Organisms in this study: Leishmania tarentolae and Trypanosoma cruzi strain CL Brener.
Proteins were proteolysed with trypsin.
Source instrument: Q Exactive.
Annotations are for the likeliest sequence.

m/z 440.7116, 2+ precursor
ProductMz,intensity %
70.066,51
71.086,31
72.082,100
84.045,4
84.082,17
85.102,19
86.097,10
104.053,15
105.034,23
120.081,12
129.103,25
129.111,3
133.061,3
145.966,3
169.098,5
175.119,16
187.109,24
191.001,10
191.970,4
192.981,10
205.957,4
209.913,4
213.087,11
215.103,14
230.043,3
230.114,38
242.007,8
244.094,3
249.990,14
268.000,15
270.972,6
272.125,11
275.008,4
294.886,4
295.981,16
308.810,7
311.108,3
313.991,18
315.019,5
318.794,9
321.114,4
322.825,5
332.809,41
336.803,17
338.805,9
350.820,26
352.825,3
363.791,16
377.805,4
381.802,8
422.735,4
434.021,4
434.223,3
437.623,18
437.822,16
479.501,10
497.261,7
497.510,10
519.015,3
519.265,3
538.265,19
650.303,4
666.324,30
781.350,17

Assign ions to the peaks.
72.082  imm V
84.045  imm E-H2O
120.081  imm F
175.119  y1
187.109  a2
215.103  b2
244.094  internal DGA
272.125  b3
538.265  y4
666.324  y6
781.350  y7

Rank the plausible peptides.
VDGASFER
Chance of being right: 98%

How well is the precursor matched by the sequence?
The m/z should be 440.7116 in theory, so the error is 0.0 ppm.

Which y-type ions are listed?
y1, y4, y6 and y7.